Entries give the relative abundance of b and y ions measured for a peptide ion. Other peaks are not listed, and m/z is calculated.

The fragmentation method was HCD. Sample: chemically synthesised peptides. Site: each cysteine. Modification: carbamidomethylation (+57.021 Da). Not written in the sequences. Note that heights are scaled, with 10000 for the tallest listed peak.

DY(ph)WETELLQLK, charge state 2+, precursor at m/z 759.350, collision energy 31
147.113;1100 [y1]
260.197;1801 [y2]
359.064;10000 [b2]
388.255;2000 [y3]
501.340;2400 [y4]
545.143;3501 [b3]
614.424;2600 [y5]
674.186;1300 [b4]
743.466;2300 [y6]
775.233;400 [b5]
844.514;6001 [y7]
904.276;300 [b6]
973.556;4299 [y8]
1017.360;300 [b7]
1159.636;4199 [y9]

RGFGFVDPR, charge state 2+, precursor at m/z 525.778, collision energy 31
175.119;700 [y1]
272.172;10000 [y2]
779.383;7598 [b7]

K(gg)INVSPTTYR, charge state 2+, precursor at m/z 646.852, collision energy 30
175.119;400 [y1]
338.182;300 [y2]
356.229;1300 [b2]
439.230;200 [y3]
470.272;600 [b3]
540.278;200 [y4]
569.341;900 [b4]
637.330;2800 [y5]
656.373;600 [b5]
724.362;4800 [y6]
823.431;2100 [y7]
937.474;10000 [y8]
1050.558;1600 [y9]

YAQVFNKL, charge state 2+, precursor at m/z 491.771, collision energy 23
132.102;2700 [y1]
235.108;7002 [b2]
260.197;1300 [y2]
261.158;200 [y4 2+]
363.166;6802 [b3]
374.240;2000 [y3]
374.721;3701 [y6 2+]
410.240;400 [y7 2+]
462.235;2400 [b4]
521.308;6602 [y4]
609.303;600 [b5]
620.377;8101 [y5]
748.435;10000 [y6]
819.472;5000 [y7]

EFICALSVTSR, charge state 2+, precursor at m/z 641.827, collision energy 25
175.119;200 [y1]
262.151;700 [y2]
277.118;6001 [b2]
363.199;2500 [y3]
390.202;1300 [b3]
447.229;2500 [y8 2+]
462.267;1899 [y4]
503.771;3601 [y9 2+]
549.299;7798 [y5]
550.233;400 [b4]
577.305;300 [y10 2+]
621.270;900 [b5]
662.383;5698 [y6]
733.420;6602 [y7]
734.354;500 [b6]
821.386;100 [b7]
893.451;10000 [y8]
1006.535;2800 [y9]

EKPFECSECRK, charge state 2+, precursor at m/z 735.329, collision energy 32
258.145;200 [b2]
463.245;400 [y3]
484.700;300 [y7 2+]
502.266;100 [b4]
558.234;900 [y8 2+]
592.287;200 [y4]
606.760;10000 [y9 2+]
662.276;400 [b10 2+]
670.808;500 [y10 2+]
679.319;700 [y5]
839.350;1700 [y6]
968.392;1300 [y7]
1115.461;900 [y8]
1212.514;4299 [y9]

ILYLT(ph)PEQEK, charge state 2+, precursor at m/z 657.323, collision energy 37
147.113;2600 [y1]
227.175;4900 [b2]
276.155;500 [y2]
390.239;500 [b3]
404.214;1899 [y3]
533.257;1100 [y4]
630.309;10000 [y5]
924.407;800 [y7]

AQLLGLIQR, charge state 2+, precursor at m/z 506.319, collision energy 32
175.119;700 [y1]
200.103;9702 [b2]
303.178;500 [y2]
313.187;3401 [b3]
416.262;1100 [y3]
426.271;100 [b4]
529.346;800 [y4]
586.367;9302 [y5]
699.451;7900 [y6]
812.535;10000 [y7]

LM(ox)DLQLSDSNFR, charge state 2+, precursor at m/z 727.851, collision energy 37
175.119;2100 [y1]
261.127;3501 [b2]
322.187;900 [y2]
376.154;10000 [b3]
436.230;500 [y3]
489.238;800 [b4]
523.262;7798 [y4]
617.296;300 [b5]
638.289;1500 [y5]
725.321;5698 [y6]
838.405;5698 [y7]
932.439;200 [b8]
966.464;3701 [y8]
1079.548;1899 [y9]
1194.575;3301 [y10]

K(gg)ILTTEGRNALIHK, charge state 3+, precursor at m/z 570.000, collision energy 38
147.113;3301 [y1]
284.172;7300 [y2]
356.229;900 [b2]
397.256;1100 [y3]
454.775;800 [y8 2+]
469.313;1000 [b3]
569.820;800 [y10 2+]
599.831;1300 [b10 2+]
620.344;3101 [y11 2+]
656.373;600 [b11 2+]
676.886;10000 [y12 2+]
733.428;2100 [y13 2+]
908.542;600 [y8]
1037.585;400 [y9]
1138.633;1000 [y10]
1239.680;1100 [y11]
1311.738;900 [b11]
1424.822;400 [b12]

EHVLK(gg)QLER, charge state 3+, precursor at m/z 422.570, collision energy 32
175.119;6401 [y1]
240.134;800 [b4 2+]
267.109;6602 [b2]
304.162;6001 [y2]
366.177;5898 [b3]
417.246;10000 [y3]
479.261;2000 [b4]
545.304;7500 [y4]
546.296;2100 [b8 2+]
787.442;1100 [y5]

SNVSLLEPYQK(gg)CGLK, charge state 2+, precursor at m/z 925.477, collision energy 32
147.113;300 [y1]
202.082;4900 [b2]
260.197;100 [y2]
301.151;2100 [b3]
317.218;300 [y3]
388.183;1300 [b4]
477.249;1300 [y4]
501.267;800 [b5]
554.284;900 [y8 2+]
614.351;700 [b6]
719.387;1700 [y5]
743.393;400 [b7]
847.445;900 [y6]
1010.509;600 [y7]
1107.562;10000 [y8]
1236.604;3000 [y9]
1349.688;2500 [y10]
1462.772;500 [y11]
1549.804;800 [y12]

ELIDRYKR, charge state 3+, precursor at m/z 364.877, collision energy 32
175.119;3201 [y1]
243.134;100 [b2]
303.214;500 [y2]
311.693;4299 [y4 2+]
369.206;7202 [y5 2+]
425.748;10000 [y6 2+]
466.277;1100 [y3]
482.290;1300 [y7 2+]

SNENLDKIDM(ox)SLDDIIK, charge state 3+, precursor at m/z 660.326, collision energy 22
147.113;1482 [y1]
202.082;7407 [b2]
260.197;741 [y2]
331.125;2964 [b3]
445.168;1111 [b4]
475.747;1482 [y8 2+]
488.308;741 [y4]
515.246;1111 [b9 2+]
533.260;2222 [y9 2+]
558.252;1111 [b5]
588.764;741 [b10 2+]
589.802;741 [y10 2+]
603.335;2964 [y5]
632.280;741 [b11 2+]
653.850;1482 [y11 2+]
673.279;370 [b6]
711.363;7407 [y12 2+]
716.419;1482 [y6]
767.905;5186 [y13 2+]
801.374;370 [b7]
803.451;3333 [y7]
803.849;370 [b14 2+]
824.927;8521 [y14 2+]
889.448;10000 [y15 2+]
914.458;741 [b8]
950.486;1111 [y8]
1029.485;370 [b9]
1065.513;741 [y9]